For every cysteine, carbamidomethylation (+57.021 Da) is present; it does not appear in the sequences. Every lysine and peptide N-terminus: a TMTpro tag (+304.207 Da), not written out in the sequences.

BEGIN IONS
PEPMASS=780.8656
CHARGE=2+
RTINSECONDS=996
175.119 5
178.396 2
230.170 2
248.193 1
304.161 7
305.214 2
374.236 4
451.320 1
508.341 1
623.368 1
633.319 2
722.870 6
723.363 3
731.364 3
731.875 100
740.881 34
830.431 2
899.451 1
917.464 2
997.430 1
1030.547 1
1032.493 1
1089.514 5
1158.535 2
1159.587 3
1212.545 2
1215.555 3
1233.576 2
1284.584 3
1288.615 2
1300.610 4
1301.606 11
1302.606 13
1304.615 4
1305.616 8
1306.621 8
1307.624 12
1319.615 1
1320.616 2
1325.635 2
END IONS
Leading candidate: S(+79.97)GGNEVSIEER
Conf.: 99%
Modifications: phosphorylation on S1; Calculated mass: 1559.7153 Da; Explained intensity: 50%; Organism: Homo sapiens
Annotation:
  175.119 y1
  304.161 y2
  305.214 cleaved tag
  633.319 y5
  731.364 b5-H3PO4
  731.875 parent-H3PO4++
  830.431 b6-H3PO4
  917.464 b7-H3PO4
  997.430 b7-H2O
  1030.547 b8-H3PO4
  1032.493 y9
  1089.514 y10
  1159.587 b9-H3PO4

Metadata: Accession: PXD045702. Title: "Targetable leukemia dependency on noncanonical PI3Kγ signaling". Sample organism: Homo sapiens. Recorded for this sample: extract: phosphopeptide enrichment (Fe-NTA). Proteins were proteolysed with trypsin. Fragmentation by HCD; spectra measured on Orbitrap Fusion Lumos.